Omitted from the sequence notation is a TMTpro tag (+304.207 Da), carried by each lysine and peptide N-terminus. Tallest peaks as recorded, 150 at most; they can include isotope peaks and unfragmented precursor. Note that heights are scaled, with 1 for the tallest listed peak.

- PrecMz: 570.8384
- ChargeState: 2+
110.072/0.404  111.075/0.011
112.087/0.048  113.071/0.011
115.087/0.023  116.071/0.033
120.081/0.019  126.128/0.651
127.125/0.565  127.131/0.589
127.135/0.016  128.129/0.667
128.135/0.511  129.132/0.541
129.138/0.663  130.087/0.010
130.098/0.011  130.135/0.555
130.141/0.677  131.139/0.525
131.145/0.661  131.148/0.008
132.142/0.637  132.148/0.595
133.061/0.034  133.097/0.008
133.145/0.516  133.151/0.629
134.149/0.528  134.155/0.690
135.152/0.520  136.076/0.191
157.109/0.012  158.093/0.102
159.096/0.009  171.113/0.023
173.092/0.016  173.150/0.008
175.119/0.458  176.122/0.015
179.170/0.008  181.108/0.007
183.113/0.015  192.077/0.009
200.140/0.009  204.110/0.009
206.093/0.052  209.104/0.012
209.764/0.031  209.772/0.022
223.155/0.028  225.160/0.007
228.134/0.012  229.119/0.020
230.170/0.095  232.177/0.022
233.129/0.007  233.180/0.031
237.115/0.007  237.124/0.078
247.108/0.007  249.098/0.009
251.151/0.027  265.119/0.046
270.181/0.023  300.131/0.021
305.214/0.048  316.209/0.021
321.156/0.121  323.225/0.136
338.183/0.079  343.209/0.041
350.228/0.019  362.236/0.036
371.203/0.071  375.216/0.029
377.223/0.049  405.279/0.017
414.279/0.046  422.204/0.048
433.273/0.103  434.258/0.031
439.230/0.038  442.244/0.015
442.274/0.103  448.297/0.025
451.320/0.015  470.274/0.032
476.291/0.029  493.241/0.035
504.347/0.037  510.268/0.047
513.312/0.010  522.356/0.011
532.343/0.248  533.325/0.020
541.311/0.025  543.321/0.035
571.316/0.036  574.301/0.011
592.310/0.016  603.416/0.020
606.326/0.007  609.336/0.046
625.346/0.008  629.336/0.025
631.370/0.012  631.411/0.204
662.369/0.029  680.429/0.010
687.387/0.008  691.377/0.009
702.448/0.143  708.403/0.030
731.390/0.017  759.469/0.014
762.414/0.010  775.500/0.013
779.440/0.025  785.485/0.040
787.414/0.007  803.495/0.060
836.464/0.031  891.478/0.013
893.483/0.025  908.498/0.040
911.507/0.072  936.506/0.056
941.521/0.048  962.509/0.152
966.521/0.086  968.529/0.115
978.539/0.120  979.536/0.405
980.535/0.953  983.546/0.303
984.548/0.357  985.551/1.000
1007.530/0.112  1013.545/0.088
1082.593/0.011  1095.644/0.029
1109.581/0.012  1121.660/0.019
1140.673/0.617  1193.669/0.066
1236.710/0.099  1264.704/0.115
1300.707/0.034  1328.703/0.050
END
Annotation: 175.119 y1 +R, 338.183 y2 +Y, 439.230 y3 +T, 510.268 y4 +A, 609.336 y5 +V, 708.403 y6 +V, 779.440 y7 +A, 362.236 b1 +G, 433.273 b2 +A, 532.343 b3 +V, 631.411 b4 +V, 702.448 b5 +A, 803.495 b6 +T, 157.109 y1-18, 158.093 y1-17, 321.156 y2-17, 422.204 y3-17, 493.241 y4-17, 592.310 y5-17, 691.377 y6-17, 762.414 y7-17, 785.485 b6-18, 405.279 a2, 504.347 a3, 603.416 a4, 775.500 a6, 1140.673 p, 270.181 internal AVV, 112.087 immonium R-17, 136.076 immonium Y, 305.214 tag ion, 126.128 reporter, 127.125 reporter, 127.131 reporter, 127.135 reporter, 128.129 reporter, 128.135 reporter, 129.132 reporter, 129.138 reporter, 130.135 reporter, 130.141 reporter, 131.139 reporter, 131.145 reporter, 131.148 reporter, 132.142 reporter, 132.148 reporter, 133.145 reporter, 133.151 reporter, 134.149 reporter, 134.155 reporter, 135.152 reporter, 159.096 y1-17 M+1, 176.122 y1 M+1
Proposed peptide: GAVVATYR (confident, 99%)
Modifications: only the fixed ones
Formula: C45[13C]7H86N12[15N]2O14
Theoretical neutral mass: 1139.6623 Da
Error: -0.1 ppm
Share of listed intensity explained: 68%
Bond coverage: 7 of 7
Protein match: Deaminated glutathione amidase (NIT1, Q86X76)
Location: 153-160
Protein's organism: Homo sapiens
Precursor neutral mass: 1139.662 Da
Residues whose order the peaks leave open: none

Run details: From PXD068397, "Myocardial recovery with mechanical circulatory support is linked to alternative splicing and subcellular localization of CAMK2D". The sample originates from Homo sapiens. Digestion protease: trypsin. The spectra were recorded on Q Exactive HF-X. The software merged each recognised isotope cluster into one peak at charge 1.